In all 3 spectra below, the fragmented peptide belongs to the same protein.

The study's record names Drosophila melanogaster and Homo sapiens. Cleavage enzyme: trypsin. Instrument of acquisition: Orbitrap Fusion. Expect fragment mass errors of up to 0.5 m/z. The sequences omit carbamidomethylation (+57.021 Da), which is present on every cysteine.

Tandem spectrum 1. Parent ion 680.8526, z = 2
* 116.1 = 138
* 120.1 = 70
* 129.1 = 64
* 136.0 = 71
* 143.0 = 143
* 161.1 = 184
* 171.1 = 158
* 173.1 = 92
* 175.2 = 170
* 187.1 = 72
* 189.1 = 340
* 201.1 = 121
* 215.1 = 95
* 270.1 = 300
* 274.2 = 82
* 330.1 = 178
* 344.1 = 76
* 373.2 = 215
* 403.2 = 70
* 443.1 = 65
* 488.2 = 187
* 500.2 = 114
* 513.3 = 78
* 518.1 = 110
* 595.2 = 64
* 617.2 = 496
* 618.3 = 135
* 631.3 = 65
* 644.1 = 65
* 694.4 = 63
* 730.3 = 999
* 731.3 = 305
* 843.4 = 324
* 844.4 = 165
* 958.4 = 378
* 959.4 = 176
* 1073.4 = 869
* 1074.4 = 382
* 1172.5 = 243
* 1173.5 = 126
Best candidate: STVDDIIEDVVR
Match confidence: almost certain, 99%
Explained peaks:
175.2 → y1+
274.2 → y2+
373.2 → y3+
488.2 → y4+
617.2 → y5+
730.3 → y6+
843.4 → y7+
958.4 → y8+
1073.4 → y9+
1172.5 → y10+
189.1 → b2+
403.2 → b4+
518.1 → b5+
631.3 → b6+
171.1 → b2-H2O+
270.1 → b3-H2O+
500.2 → b5-H2O+
161.1 → a2+
618.3 → y5+ isotope
731.3 → y6+ isotope
844.4 → y7+ isotope
959.4 → y8+ isotope
1074.4 → y9+ isotope
1173.5 → y10+ isotope

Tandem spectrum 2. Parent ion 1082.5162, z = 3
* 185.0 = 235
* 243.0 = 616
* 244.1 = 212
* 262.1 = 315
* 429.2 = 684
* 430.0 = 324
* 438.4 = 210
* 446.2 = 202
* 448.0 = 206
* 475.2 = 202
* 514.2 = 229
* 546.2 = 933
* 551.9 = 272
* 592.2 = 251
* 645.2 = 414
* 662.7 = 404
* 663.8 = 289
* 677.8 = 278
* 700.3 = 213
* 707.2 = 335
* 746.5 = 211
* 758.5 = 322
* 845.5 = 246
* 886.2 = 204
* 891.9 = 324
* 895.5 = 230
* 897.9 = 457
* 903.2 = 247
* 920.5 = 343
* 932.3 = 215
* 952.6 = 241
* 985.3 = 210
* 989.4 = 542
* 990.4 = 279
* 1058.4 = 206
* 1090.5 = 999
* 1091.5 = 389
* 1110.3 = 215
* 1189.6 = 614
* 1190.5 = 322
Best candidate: NQWYDPSSSDFALGSSSNIVTGSSLVANVSR
Match confidence: almost certain, 99%
Explained peaks:
262.1 → y2+
475.2 → y4+
546.2 → y5+
645.2 → y6+
758.5 → y7+
845.5 → y8+
989.4 → y10+
1090.5 → y11+
1189.6 → y12+
243.0 → b2+
429.2 → b3+
592.2 → b4+
707.2 → b5+
446.2 → b7++
990.4 → y10+ isotope
1091.5 → y11+ isotope
1190.5 → y12+ isotope

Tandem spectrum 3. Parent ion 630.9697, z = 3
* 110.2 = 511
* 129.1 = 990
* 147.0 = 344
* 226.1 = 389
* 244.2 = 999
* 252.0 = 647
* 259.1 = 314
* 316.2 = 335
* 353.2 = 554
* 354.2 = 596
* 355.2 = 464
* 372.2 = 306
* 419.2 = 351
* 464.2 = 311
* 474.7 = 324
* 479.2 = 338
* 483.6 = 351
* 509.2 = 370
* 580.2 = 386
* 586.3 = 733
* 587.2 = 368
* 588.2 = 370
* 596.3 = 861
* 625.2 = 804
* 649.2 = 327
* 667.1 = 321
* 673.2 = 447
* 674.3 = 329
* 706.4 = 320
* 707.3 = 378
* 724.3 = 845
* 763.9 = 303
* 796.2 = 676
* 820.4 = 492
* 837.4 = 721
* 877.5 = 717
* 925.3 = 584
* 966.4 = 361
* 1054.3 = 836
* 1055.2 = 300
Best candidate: HNLNTSEEELQSHQPK
Match confidence: almost certain, 99%
Explained peaks:
147.0 → y1+
244.2 → y2+
372.2 → y3+
509.2 → y4+
596.3 → y5+
724.3 → y6+
837.4 → y7+
966.4 → y8+
483.6 → y8++
763.9 → y13++
820.4 → y14++
877.5 → y15++
252.0 → b2+
479.2 → b4+
580.2 → b5+
796.2 → b7+
925.3 → b8+
1054.3 → b9+
649.2 → b6-H2O+
625.2 → precursor-H2O+++
1055.2 → b9+ isotope

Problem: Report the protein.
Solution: Protein split ends (spen, Q8SX83, Drosophila melanogaster).